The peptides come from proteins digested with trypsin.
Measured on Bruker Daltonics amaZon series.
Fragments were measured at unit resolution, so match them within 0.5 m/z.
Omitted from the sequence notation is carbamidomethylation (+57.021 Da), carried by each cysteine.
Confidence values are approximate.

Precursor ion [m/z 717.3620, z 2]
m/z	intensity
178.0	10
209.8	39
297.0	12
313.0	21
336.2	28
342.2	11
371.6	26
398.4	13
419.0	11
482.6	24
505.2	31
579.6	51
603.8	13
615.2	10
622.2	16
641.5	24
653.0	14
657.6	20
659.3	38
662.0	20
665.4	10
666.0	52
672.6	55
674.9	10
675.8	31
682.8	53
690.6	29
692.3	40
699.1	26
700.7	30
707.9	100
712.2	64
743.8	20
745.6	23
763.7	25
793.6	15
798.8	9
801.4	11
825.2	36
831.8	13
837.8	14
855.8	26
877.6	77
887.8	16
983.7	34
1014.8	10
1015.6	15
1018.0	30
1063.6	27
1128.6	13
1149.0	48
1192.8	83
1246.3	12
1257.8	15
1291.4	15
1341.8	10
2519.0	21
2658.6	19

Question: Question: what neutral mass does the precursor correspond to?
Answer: (m/z − 1.00728) × 2 = 1432.709 Da.

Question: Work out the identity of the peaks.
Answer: 579.6 y4 | 692.3 y5 +L | 763.7 y6 +A | 877.6 y7 +N | 1063.6 y8 +W | 1192.8 y9 +E | 371.6 b3 +LKE | 855.8 b7 | 983.7 b8 +Q | 745.6 y6-H2O | 837.8 b7-H2O | 707.9 prec-H2O²⁺

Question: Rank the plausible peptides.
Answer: LKEWNALQFER - 99%

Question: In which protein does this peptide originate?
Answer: Acetyl-CoA decarbonylase/synthase complex, subunit gamma (cdhE, A0A975B8R6), residues 111 to 121.